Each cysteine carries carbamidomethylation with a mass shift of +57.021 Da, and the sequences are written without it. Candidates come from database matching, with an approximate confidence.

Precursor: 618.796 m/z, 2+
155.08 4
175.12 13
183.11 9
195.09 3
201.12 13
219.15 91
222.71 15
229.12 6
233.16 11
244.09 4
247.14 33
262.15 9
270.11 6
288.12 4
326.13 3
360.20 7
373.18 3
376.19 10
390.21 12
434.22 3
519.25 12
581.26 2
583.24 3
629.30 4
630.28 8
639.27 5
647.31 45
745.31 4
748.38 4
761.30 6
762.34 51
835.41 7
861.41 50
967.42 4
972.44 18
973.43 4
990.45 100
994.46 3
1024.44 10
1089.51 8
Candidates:
1. FVEVDQEQSR [very strong, 99%]
Modified residues: none | Monoisotopic mass: 1235.5782 Da | Bond coverage: 9 of 9 | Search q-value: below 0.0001 | Protein match: S1 motif domain-containing protein (KK1_042573, A0A151R1B9) | Position in protein: 132-141 | Organism: Cajanus cajan
Peak identities: y8 = 990.45; a2 = 219.15; y6 = 762.34; y7 = 861.41; y5 = 647.31; b2 = 247.14; y8-H2O = 972.44; y1 = 175.12; internal-VE-CO = 201.12; y4 = 519.25; y3 = 390.21; b3 = 376.19; y2 = 262.15; y5-NH3 = 630.28; y9 = 1089.51; internal-VE = 229.12; internal-DQ = 244.09; y8-NH3 = 973.43; y6-NH3 = 745.31; y5-H2O = 629.30; y3-NH3 = 373.18

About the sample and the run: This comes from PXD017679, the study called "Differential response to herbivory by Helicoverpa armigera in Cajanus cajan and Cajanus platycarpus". Taxon: Cajanus cajan. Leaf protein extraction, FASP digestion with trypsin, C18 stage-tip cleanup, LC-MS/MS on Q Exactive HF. Conditions of this sample: material: leaf. Protein cleavage by trypsin. Spectrometer: Q Exactive HF.